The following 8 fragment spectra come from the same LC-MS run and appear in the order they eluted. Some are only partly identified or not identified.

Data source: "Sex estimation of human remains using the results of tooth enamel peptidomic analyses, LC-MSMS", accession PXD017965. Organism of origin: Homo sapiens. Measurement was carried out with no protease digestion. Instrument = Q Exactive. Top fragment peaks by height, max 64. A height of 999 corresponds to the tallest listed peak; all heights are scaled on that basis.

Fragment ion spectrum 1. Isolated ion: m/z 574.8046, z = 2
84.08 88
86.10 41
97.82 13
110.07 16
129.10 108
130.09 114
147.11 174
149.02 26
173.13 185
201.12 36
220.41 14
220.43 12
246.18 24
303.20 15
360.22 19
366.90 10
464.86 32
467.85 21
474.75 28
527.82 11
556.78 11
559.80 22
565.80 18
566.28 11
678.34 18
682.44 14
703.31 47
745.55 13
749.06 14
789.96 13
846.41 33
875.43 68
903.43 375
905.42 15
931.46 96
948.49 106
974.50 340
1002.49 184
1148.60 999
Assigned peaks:
147.11  y1
246.18  y2
303.20  y3
360.22  y4
678.34  y8
948.49  y11
474.75  y11++
201.12  b2
846.41  b10
903.43  b11
1002.49  b12
129.10  y1-H2O
130.09  y1-NH3
931.46  y11-NH3
173.13  a2
875.43  a11
974.50  a12
565.80  p-H2O++
1148.60  p
84.08  imm K-NH3
86.10  imm L/I
Possible identities:
#1 SIGGRGSSSGGVK (confidence 99%)
Bond coverage: 6 of 12
Source protein: Keratin, type II cytoskeletal 1 (KRT1, P04264)

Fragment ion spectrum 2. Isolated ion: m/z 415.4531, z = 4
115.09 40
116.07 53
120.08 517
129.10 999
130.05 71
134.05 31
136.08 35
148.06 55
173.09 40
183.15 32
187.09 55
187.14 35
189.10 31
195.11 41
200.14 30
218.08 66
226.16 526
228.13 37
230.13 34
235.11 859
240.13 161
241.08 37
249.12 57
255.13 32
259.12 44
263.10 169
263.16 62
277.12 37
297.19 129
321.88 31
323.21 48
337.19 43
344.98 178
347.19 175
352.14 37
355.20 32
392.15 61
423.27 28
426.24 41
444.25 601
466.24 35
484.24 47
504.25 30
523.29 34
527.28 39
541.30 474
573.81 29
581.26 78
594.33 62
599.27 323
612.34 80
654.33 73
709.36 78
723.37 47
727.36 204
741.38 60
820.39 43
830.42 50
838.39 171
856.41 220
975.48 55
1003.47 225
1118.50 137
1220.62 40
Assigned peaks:
148.06  y1
347.19  y3
444.25  y4
541.30  y5
466.24  y12+++
263.10  b2
392.15  b3
1003.47  b8
1118.50  b9
130.05  y1-H2O
426.24  y4-H2O
523.29  y5-H2O
235.11  a2
975.48  a8
195.11  internal PP
200.14  internal KA
226.16  internal KP
249.12  internal FE-CO
277.12  internal FE
297.19  internal PKA
323.21  internal PPK
337.19  internal EKP-H2O
355.20  internal EKP
484.24  internal PKEE
599.27  internal PKEED
120.08  imm F
Possible identities:
#1 DFEKPKEEDPPKAE (confidence 99%)
Bond coverage: 7 of 13
Source protein: Enamelin (ENAM, Q9NRM1)

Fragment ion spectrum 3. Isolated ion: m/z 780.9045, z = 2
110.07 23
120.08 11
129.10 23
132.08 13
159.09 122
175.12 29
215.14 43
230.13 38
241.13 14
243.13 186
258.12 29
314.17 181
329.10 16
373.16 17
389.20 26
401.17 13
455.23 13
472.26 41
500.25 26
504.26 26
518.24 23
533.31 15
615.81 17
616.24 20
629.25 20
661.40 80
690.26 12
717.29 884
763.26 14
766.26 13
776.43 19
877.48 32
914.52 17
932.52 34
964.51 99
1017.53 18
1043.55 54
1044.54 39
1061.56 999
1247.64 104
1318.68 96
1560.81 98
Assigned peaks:
533.31  y4
661.40  y5
776.43  y6
877.48  y7
964.51  y8
1061.56  y9
1247.64  y10
1318.68  y11
243.13  b2
314.17  b3
500.25  b4
1043.55  y9-H2O
1044.54  y9-NH3
615.81  y10-NH3++
215.14  a2
472.26  a4
1560.81  p
230.13  internal AW-CO
258.12  internal AW
401.17  internal PSTD
159.09  imm W
Possible identities:
#1 LEAWPSTDKTKRE (confidence 99%)
Bond coverage: 8 of 12
Source protein: Amelogenin, X isoform (AMELX, Q99217)

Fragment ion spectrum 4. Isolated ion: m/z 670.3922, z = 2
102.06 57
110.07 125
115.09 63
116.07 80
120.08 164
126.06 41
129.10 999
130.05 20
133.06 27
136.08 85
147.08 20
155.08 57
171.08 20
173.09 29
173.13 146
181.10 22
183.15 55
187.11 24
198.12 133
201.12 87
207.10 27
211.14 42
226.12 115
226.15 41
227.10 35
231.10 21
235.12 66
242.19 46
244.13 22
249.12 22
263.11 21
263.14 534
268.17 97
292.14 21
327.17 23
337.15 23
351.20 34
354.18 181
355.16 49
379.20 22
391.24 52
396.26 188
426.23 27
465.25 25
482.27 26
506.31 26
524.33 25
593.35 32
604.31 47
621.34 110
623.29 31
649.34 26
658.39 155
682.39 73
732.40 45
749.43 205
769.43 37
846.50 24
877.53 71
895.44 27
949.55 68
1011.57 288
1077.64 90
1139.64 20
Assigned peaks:
263.14  y2
391.24  y3
658.39  y6
1011.57  y9
201.12  b2
682.39  b6
949.55  b9
1077.64  b10
769.43  y7-NH3
173.13  a2
268.17  internal PGL
354.18  internal PQQ
396.26  internal PGLK
482.27  internal KPQQ
621.34  internal PQQPGL
120.08  imm F
Possible identities:
#1 SLKPQQPGLKPF (confidence 75%)

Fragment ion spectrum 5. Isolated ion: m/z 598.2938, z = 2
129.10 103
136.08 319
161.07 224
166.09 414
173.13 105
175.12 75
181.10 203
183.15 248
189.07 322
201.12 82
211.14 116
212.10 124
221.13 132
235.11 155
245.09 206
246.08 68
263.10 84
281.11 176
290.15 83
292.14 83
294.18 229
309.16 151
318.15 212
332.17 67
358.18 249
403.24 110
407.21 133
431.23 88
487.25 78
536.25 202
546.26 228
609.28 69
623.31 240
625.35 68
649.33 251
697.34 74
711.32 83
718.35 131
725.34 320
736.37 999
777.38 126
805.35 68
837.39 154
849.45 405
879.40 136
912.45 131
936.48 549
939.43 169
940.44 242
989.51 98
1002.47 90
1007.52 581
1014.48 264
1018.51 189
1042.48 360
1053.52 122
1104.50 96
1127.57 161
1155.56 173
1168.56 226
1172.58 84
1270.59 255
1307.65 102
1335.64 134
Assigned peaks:
175.12  y1
407.21  y3
536.25  y4
649.33  y5
736.37  y6
849.45  y7
936.48  y8
1007.52  y9
189.07  b2
989.51  y9-H2O
161.07  a2
Possible identities:
#1 GMASLSLETMR (confidence 99%)
Bond coverage: 8 of 10
Source protein: Ameloblastin (AMBN, Q9NP70)

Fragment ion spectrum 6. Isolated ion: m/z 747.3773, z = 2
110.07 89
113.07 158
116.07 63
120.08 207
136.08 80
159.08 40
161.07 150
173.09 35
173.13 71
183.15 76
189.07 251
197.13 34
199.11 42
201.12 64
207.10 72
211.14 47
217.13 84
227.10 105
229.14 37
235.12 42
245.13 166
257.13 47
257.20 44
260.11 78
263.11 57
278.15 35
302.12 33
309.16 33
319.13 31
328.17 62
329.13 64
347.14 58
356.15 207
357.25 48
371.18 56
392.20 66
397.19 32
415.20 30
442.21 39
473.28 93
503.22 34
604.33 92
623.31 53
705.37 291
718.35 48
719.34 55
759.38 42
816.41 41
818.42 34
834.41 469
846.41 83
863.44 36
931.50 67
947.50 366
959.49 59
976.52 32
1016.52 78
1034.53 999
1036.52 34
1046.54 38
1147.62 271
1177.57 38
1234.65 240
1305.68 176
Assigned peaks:
473.28  y4
604.33  y5
705.37  y6
834.41  y7
947.50  y8
1034.53  y9
1147.62  y10
1234.65  y11
1305.68  y12
189.07  b2
260.11  b3
347.14  b4
1177.57  b11
816.41  y7-H2O
1016.52  y9-H2O
329.13  b4-H2O
442.21  b5-H2O
161.07  a2
159.08  internal AS
173.13  internal SL-CO
201.12  internal SL
Possible identities:
#1 GMASLSLETMRQLG (confidence 99%)
Bond coverage: 10 of 13
Source protein: Ameloblastin (AMBN, Q9NP70)

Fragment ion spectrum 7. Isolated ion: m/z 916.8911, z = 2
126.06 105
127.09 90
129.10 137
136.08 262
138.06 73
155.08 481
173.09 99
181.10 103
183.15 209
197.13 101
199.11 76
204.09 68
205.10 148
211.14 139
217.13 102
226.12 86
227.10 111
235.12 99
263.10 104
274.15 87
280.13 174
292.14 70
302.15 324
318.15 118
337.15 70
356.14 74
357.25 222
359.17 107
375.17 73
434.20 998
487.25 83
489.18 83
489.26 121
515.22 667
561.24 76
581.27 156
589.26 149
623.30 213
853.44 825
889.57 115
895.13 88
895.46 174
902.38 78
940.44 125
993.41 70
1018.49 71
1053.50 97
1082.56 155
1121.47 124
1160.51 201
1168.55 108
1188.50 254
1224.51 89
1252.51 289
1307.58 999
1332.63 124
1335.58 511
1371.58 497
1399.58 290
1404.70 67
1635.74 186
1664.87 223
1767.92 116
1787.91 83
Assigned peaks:
280.13  y3
337.15  y4
434.20  y5
581.27  y6
515.22  b5
993.41  b9
1121.47  b11
561.24  b11++
1252.51  b12
1399.58  b13
1335.58  b13-CH4SO
1224.51  a12
1371.58  a13
302.15  internal FPG
359.17  internal PGFG
136.08  imm Y
Possible identities:
#1 GGREDPM(+15.99)AYGAMFPGFGG (confidence 90%)
Bond coverage: 7 of 17
Source protein: Ameloblastin (AMBN, Q9NP70)

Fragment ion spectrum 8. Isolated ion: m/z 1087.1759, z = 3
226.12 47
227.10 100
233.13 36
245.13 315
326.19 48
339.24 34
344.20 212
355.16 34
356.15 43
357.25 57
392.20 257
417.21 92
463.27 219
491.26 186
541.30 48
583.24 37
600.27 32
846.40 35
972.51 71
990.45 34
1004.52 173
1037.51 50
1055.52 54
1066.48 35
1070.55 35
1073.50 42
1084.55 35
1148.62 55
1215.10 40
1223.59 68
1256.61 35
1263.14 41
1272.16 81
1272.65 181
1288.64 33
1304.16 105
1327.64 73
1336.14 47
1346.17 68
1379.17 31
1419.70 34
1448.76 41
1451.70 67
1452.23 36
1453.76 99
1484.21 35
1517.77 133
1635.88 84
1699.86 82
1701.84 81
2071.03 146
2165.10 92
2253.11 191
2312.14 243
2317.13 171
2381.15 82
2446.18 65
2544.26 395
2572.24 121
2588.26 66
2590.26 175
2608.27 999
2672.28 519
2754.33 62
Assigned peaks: none made
Possible identities: no reliable match